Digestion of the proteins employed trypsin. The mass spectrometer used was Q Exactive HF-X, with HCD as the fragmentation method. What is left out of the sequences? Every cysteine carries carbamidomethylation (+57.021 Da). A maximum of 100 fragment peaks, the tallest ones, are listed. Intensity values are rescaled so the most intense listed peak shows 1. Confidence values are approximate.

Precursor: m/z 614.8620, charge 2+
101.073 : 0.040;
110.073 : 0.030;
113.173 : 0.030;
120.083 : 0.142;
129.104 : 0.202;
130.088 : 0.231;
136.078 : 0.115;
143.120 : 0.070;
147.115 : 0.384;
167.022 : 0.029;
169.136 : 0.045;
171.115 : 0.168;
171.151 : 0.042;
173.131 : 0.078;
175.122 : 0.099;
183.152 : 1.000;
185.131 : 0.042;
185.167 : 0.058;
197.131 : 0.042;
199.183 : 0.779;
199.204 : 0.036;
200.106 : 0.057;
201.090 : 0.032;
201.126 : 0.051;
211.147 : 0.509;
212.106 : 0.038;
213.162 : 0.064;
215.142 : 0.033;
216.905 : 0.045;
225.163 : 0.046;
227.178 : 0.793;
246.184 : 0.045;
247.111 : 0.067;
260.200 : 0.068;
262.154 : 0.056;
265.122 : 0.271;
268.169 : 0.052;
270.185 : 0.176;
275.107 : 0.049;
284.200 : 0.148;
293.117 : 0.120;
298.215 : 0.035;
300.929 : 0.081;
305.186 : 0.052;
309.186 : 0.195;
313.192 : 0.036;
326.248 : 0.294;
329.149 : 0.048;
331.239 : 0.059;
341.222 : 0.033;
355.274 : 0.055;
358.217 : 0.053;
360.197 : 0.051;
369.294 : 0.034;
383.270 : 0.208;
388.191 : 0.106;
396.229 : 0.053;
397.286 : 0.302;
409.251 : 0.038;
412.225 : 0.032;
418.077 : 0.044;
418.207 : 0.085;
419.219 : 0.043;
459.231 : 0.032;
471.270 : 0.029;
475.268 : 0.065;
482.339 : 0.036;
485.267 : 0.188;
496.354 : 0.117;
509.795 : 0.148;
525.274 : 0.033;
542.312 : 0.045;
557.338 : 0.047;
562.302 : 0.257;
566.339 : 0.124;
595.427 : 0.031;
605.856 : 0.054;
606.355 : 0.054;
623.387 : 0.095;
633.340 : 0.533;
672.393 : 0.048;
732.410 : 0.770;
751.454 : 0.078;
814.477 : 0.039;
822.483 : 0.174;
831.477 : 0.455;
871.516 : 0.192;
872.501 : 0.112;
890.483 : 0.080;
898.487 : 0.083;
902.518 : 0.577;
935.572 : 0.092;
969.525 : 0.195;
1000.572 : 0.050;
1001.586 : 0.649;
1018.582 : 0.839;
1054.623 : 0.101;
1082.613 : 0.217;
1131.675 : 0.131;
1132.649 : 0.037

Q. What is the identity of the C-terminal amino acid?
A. Residue: lysine (K).

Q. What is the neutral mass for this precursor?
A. 1227.709 Da, found by subtracting 1.00728 from the m/z and multiplying the difference by 2.

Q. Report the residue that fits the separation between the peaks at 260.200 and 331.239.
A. Observed 71.039, residue mass 71.037, matched to alanine (A).

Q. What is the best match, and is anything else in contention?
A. {"PIFGTRPEAIK": "secure"}

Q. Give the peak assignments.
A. 147.115 [y1 +K], 260.200 [y2 +I], 331.239 [y3 +A], 557.338 [y5 +PE], 871.516 [y8 +GTR], 1018.582 [y9 +F], 509.795 [y9^2+], 1131.675 [y10 +I], 566.339 [y10^2+], 211.147 [b2 +PI], 358.217 [b3 +F], 672.393 [b6 +GTR], 898.487 [b8 +PE], 969.525 [b9 +A], 485.267 [b9^2+], 1082.613 [b10 +I], 129.104 [y1-H2O], 130.088 [y1-NH3], 1000.572 [y9-H2O], 183.152 [a2], 1054.623 [a10], 605.856 [p-H2O^2+], 606.355 [p-NH3^2+], 120.083 [imm(F)]

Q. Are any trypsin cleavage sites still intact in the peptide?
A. No site was missed.

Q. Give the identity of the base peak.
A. m/z 183.152: a2, the first 2 residues (PI), charge 1+, minus CO.